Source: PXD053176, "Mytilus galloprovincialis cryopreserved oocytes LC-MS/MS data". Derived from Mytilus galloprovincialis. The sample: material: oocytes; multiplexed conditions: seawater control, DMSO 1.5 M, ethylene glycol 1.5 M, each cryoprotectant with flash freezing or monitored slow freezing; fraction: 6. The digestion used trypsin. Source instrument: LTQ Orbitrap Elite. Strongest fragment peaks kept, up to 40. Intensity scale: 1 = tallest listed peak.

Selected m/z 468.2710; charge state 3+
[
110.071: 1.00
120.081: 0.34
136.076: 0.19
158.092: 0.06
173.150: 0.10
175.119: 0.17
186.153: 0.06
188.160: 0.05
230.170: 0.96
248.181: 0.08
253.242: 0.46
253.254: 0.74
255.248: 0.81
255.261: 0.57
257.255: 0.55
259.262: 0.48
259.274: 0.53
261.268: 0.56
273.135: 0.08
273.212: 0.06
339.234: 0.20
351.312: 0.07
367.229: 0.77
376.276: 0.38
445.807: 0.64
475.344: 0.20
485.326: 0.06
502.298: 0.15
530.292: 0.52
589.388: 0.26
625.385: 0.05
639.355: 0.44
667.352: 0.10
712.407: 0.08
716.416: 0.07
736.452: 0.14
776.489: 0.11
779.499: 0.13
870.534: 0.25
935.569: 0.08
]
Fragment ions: [(110.071, "Imm-H"), (120.081, "Imm-F"), (136.076, "Imm-Y"), (230.170, "whole tag"), (339.234, "a1"), (367.229, "b1"), (376.276, "y1"), (475.344, "y2"), (502.298, "a2"), (530.292, "b2"), (589.388, "y3"), (639.355, "a3"), (667.352, "b3"), (736.452, "y4")]
Peptide candidates:
1) [TMT6plex]-HYHFNVK[TMT6plex]	99%
Chemical formula: C61[13C]8H101N15[15N]2O14
Calculated monoisotopic mass: 1401.7923 Da
Mass error: -0.8 ppm
Intensity explained: 45%
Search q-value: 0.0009
Protein's organism: Mytilus galloprovincialis
Observed mass: 1401.791 Da